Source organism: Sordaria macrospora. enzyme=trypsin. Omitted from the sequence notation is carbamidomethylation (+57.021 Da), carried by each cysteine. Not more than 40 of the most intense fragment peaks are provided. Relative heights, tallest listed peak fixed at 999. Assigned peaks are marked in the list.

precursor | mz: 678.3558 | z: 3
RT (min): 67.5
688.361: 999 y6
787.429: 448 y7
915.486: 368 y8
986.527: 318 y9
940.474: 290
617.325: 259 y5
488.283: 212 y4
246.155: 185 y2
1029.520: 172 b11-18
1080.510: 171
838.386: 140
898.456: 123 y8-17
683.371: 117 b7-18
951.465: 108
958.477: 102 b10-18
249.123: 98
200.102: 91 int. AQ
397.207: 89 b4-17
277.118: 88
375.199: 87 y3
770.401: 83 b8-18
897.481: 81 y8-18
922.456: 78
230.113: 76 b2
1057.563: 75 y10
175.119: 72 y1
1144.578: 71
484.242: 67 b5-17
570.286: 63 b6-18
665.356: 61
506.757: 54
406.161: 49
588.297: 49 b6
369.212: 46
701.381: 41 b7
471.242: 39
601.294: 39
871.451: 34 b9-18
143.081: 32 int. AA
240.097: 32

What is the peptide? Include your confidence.
QTALSSLSTSAAQVAELEAR (99%)
Probable second peptide in the scan: FEELCQDLFR (2+), giving b2 277.118, b3 406.161, y6 838.386, y7 951.465, y8 1080.510